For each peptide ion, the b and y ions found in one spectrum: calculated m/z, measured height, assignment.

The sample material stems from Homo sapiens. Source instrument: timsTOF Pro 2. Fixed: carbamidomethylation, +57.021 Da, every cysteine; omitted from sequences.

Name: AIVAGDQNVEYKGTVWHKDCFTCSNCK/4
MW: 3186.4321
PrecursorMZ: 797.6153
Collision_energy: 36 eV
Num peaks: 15
284.197 71 b3
355.234 72 b4
655.341 33 b7
660.263 80 y10^2
728.792 100 y11^2
773.399 50 b15^2
821.832 37 y12^2
950.400 31 y15^2
1076.396 54 y8
1160.501 39 y18^2
1191.423 38 y9
1210.035 65 y19^2
1267.057 41 y20^2
1319.518 38 y10
1456.577 9 y11

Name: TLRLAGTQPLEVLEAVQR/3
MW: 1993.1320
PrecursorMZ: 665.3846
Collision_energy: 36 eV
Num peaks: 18
303.178 32 y2
371.240 25 b3
421.248 53 b8^2
473.283 16 y4
577.332 30 y10^2
590.838 39 b11^2
602.326 36 y5
612.383 29 b6
713.430 36 b7
715.410 33 y6
814.478 50 y7
841.489 100 b8
943.521 33 y8
1056.605 25 y9
1153.658 24 y10
1180.668 28 b11
1279.737 40 b12
1392.821 22 b13

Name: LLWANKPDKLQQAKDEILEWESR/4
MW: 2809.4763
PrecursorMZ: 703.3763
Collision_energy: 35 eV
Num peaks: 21
262.151 59 y2
391.194 63 y3
484.292 48 b4
577.273 78 y4
654.377 8 b11^2
688.346 63 y11^2
706.315 96 y5
752.376 45 y12^2
816.405 61 y13^2
819.400 43 y6
872.947 68 y14^2
875.486 58 b15^2
932.484 100 y7
938.509 50 b8
940.007 68 b16^2
996.549 64 b17^2
1043.034 45 y17^2
1117.613 84 b19^2
1176.553 35 y9
1199.622 65 y20^2
1210.652 49 b20^2

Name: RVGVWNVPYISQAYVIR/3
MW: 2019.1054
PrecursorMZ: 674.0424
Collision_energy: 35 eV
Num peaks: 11
412.267 65 b4
454.759 67 b8^2
550.335 100 y4
605.335 49 y10^2
621.372 23 y5
712.389 55 b6
811.457 41 b7
836.462 29 y7
949.547 75 y8
1071.573 91 b9
1209.663 43 y10

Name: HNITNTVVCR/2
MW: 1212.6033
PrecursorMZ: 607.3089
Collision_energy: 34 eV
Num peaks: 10
252.109 100 b2
335.150 21 y2
365.193 79 b3
434.218 75 y3
634.334 27 y5
748.377 66 y6
849.425 71 y7
879.468 37 b8
962.509 42 y8
1076.552 93 y9

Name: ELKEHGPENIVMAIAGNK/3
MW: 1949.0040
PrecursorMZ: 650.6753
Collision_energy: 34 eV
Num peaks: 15
318.177 42 y3
389.214 48 y4
502.298 40 y5
517.749 60 b9^2
573.336 66 y6
574.291 55 b10^2
637.330 43 b5
689.345 13 b12^2
704.376 47 y7
781.406 100 b14^2
803.444 53 y8
854.446 67 y16^2
1034.490 45 b9
1147.574 35 b10
1246.643 36 b11

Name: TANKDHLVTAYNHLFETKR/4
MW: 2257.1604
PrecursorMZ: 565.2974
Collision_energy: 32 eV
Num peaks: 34
303.214 22 y2
334.162 22 b6^2
390.704 27 b7^2
397.232 3 y6^2
404.262 9 y3
440.238 17 b8^2
465.761 24 y7^2
490.762 21 b9^2
530.257 17 b5
533.304 20 y4
604.315 12 y9^2
607.812 22 b11^2
639.833 20 y10^2
664.833 30 b12^2
667.316 7 b6
680.373 44 y5
690.357 100 y11^2
739.891 44 y12^2
780.400 17 b7
793.457 13 y6
796.433 9 y13^2
863.439 13 b15^2
864.963 17 y14^2
879.468 13 b8
927.960 20 b16^2
930.516 14 y7
1042.532 19 b18^2
1043.545 10 y17^2
1044.558 5 y8
1051.553 12 b10
1207.622 19 y9
1214.616 3 b11
1328.659 10 b12
1478.775 7 y12

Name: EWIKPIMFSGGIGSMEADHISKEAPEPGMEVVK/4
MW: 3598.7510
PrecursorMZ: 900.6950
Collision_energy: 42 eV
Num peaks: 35
316.129 66 b2
474.292 48 y4
493.255 100 y9^2
595.307 42 b10^2
623.818 83 b11^2
654.361 27 b5
657.342 41 y12^2
662.354 36 y6
700.858 69 y13^2
757.400 41 y14^2
759.407 52 y7
767.445 37 b6
817.907 57 b15^2
825.930 65 y15^2
888.450 48 y8
898.486 44 b7
983.483 44 y18^2
985.502 56 y9
1043.990 77 b19^2
1045.554 40 b8
1049.003 59 y19^2
1056.539 48 y10
1092.519 81 y20^2
1121.030 56 y21^2
1132.586 19 b9
1144.048 54 b21^2
1189.607 7 b10
1206.083 57 y23^2
1234.593 44 y24^2
1246.629 45 b11
1278.109 48 y25^2
1308.135 62 b24^2
1351.644 73 y26^2
1359.713 40 b12
1417.164 67 y27^2

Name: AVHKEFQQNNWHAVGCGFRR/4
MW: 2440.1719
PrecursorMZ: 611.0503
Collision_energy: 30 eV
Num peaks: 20
426.219 100 y7^2
436.267 32 b4
461.737 89 y8^2
530.267 91 y9^2
541.773 46 b9^2
598.794 81 b10^2
623.307 47 y10^2
680.328 49 y11^2
691.834 75 b11^2
712.378 20 b6
737.349 68 y12^2
752.362 80 y6
760.363 7 b12^2
795.882 12 b13^2
801.379 95 y13^2
840.436 59 b7
865.408 62 y14^2
938.942 75 y15^2
968.495 7 b8
1003.464 75 y16^2

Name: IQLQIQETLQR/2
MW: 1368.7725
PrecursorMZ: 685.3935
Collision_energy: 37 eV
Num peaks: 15
242.150 100 b2
303.178 78 y2
355.234 47 b3
416.262 28 y3
483.293 57 b4
517.309 49 y4
596.377 36 b5
646.352 66 y5
774.410 65 y6
853.478 59 b7
887.495 48 y7
954.525 14 b8
1015.553 59 y8
1128.637 80 y9
1256.696 36 y10

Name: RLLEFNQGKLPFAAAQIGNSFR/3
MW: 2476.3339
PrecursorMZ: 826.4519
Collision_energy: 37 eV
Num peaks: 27
512.319 82 b4
523.262 42 y4
543.806 48 b9^2
580.284 76 y5
600.348 91 b10^2
639.833 52 y12^2
648.875 42 b11^2
693.368 50 y6
696.375 77 y13^2
722.409 71 b12^2
757.928 37 b13^2
773.430 8 b6
788.933 100 y15^2
793.446 54 b14^2
821.426 56 y7
828.965 91 b15^2
852.963 62 y16^2
892.464 64 y8
901.489 45 b7
949.536 66 b17^2
958.510 18 b8
963.501 45 y9
978.047 64 b18^2
1034.538 58 y10
1086.605 20 b9
1199.690 45 b10
1278.659 43 y12

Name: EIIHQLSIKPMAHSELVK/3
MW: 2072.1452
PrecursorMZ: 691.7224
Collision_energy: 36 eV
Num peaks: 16
359.265 14 y3
392.222 40 y7^2
493.277 100 b4
570.316 40 y10^2
681.384 50 b12^2
712.399 19 y6
726.916 38 y13^2
783.436 33 y7
821.452 34 b7
859.475 27 y15^2
914.476 32 y8
914.493 37 b16^2
916.017 43 y16^2
934.536 25 b8
964.027 47 b17^2
1252.708 5 y11

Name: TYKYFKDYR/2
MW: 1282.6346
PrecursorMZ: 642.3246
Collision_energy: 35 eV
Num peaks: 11
338.182 29 y2
393.213 34 b3
453.209 30 y3
556.277 28 b4
581.304 54 y4
703.345 29 b5
728.373 49 y5
831.440 15 b6
891.436 100 y6
946.467 28 b7
1019.531 45 y7

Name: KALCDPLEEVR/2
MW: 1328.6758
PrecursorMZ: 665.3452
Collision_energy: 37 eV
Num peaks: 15
274.187 27 y2
313.223 38 b3
403.230 28 y3
588.281 100 b5
645.357 17 y5
685.334 27 b6
742.409 70 y6
798.418 20 b7
857.436 51 y7
927.460 33 b8
1017.467 17 y8
1056.503 22 b9
1130.551 11 y9
1155.571 10 b10
1201.588 26 y10